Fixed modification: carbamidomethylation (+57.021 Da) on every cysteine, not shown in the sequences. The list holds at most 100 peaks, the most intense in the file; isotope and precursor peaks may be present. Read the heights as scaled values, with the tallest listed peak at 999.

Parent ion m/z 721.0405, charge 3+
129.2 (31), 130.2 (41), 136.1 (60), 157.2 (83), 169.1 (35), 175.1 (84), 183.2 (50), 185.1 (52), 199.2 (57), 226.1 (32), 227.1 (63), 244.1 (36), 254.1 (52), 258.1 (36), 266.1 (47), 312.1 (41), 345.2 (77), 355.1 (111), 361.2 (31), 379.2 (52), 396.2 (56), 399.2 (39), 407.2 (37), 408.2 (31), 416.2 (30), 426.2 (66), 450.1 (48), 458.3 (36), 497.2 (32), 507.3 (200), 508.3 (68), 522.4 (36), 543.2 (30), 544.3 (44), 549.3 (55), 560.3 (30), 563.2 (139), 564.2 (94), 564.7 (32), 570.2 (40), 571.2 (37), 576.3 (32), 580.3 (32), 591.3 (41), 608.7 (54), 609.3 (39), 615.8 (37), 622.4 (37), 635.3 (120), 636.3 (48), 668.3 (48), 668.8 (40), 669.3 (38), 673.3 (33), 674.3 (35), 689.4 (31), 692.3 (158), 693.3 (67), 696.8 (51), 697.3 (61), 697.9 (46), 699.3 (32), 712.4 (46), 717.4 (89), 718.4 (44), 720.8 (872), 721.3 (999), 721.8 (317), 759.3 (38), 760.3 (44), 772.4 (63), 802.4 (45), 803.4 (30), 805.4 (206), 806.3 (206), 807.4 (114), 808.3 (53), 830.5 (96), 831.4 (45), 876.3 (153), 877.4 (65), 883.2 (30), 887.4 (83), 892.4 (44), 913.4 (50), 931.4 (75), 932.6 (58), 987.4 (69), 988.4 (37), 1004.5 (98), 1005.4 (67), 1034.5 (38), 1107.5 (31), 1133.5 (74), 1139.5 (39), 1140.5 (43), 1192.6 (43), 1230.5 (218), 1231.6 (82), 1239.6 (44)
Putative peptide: HQLQPILTPEQAIELCDR (prob. 99%)
Modified residues: only the fixed ones; Elemental formula: C93H153N27O30S; Monoisotopic mass: 2160.0997 Da; Precursor error: -0.0 ppm; Share of listed intensity explained: 31%; Backbone bonds with an ion: 14 of 17; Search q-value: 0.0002; Species: Trichodesmium erythraeum; Order not shown by the fragments: H1-Q2, P5-I6, C16-D17
Fragment assignments:
mz,ion
175.1,y1 +R
450.1,y3 +CD
563.2,y4 +L
692.3,y5 +E
805.4,y6 +I
876.3,y7 +A
1004.5,y8 +Q
1133.5,y9 +E
1230.5,y10 +P
615.8,y10(2+)
266.1,b2 +HQ
379.2,b3 +L
507.3,b4 +Q
254.1,b4(2+)
717.4,b6 +PI
830.5,b7 +L
931.4,b8 +T
157.2,y1-H2O
674.3,y5-H2O
361.2,b3-H2O
576.3,a5
689.4,a6
508.3,b4 M+1
693.3,y5 M+1
718.4,b6 M+1
831.4,b7 M+1
877.4,y7 M+1
1005.4,y8 M+1
1231.6,y10 M+1

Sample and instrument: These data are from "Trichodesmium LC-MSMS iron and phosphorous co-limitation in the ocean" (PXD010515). Source organism: Trichodesmium erythraeum IMS101. The sample: strain: IMS101. Protein cleavage by trypsin. Measured on Orbitrap Fusion. Fragment tolerance: 0.5 m/z.